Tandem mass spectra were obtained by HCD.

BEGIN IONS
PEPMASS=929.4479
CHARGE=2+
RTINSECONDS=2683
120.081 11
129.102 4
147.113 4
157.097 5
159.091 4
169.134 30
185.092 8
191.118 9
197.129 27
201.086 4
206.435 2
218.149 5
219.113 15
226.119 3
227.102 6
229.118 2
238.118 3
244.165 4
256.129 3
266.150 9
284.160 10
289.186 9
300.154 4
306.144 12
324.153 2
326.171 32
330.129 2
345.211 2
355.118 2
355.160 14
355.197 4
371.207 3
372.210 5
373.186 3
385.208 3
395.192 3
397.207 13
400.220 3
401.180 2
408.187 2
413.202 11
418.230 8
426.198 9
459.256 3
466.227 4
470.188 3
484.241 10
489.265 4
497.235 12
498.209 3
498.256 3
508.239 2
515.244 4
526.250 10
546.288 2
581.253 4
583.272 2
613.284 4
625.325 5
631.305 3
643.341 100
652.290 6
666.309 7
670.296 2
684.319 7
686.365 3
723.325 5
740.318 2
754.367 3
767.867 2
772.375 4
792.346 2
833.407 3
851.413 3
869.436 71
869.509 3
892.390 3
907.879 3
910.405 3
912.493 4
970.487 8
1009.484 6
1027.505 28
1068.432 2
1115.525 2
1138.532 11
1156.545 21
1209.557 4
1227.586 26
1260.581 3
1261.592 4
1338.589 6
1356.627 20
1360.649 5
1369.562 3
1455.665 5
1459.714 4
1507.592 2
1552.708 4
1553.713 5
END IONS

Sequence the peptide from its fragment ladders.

The precursor's neutral mass is 1856.881 Da, given m/z 929.4479 and charge 2+.

y ions read from the C-terminal end; the starting point is water plus a proton (19.018):
y1 147.113: +128.095 = K
y2 218.149: +71.036 = A
y3 289.186: +71.037 = A
y4 418.230: +129.044 = E
y5 489.265: +71.035 = A
y6 546.288: +57.023 = G
y7 643.341: +97.053 = P
y8 772.375: +129.034 = E
y9 869.436: +97.061 = P
y10 970.487: +101.051 = T
y11 1027.505: +57.018 = G
y12 1156.545: +129.040 = E
y13 1227.586: +71.041 = A
y14 1356.627: +129.041 = E
From the last y ion up to MH+: 501.26 = a gap of unknown composition

b series from the N-terminal end, starting value H+ (1.007):
b2 219.113: +218.106 = a gap, perhaps A + F
b3 306.144: +87.031 = S
b ion 631.305: +325.161 = a gap of unknown composition

From b 306.144, y 1356.627 and the neutral mass: 196.12 = a gap, perhaps P + V

Reading, N- to C-terminus: <gap 218.106>S<gap 196.12>EAEGTPEPGAEAAK (unresolved stretches are given as masses).

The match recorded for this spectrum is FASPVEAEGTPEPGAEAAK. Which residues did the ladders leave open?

- FA: calculated 218.106, observed 218.106
- PV: calculated 196.121, observed 196.12
The peptide's calculated mass is 1856.879 Da.

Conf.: 99%
What each peak is:
120.081,immonium F
129.102,y1-18
147.113,y1
157.097,internal SP-28
169.134,internal PV-28
185.092,internal SP
191.118,a2
197.129,internal PV
201.086,internal EA
218.149,y2
219.113,b2
226.119,internal PGA
227.102,internal PE
229.118,internal VE
238.118,internal ASP-18
256.129,internal ASP
266.150,internal SPV-18
284.160,internal SPV
289.186,y3
300.154,internal VEA
306.144,b3
324.153,internal PEP
326.171,internal PVE
330.129,internal EAE
355.160,internal EPGA
355.197,internal ASPV
397.207,internal PVEA
400.220,y4-18
413.202,internal SPVE
418.230,y4
426.198,internal PGAEA
489.265,y5
497.235,internal PGAEAA
526.250,internal PVEAE
546.288,y6
581.253,internal PEPGAE
583.272,internal PVEAEG
625.325,y7-18
631.305,b6
643.341,y7
670.296,y14-17^2
754.367,y8-18
767.867,y16-18^2
772.375,y8
869.436,y9
970.487,y10
1009.484,y11-18
1027.505,y11
1138.532,y12-18
1156.545,y12
1227.586,y13
1356.627,y14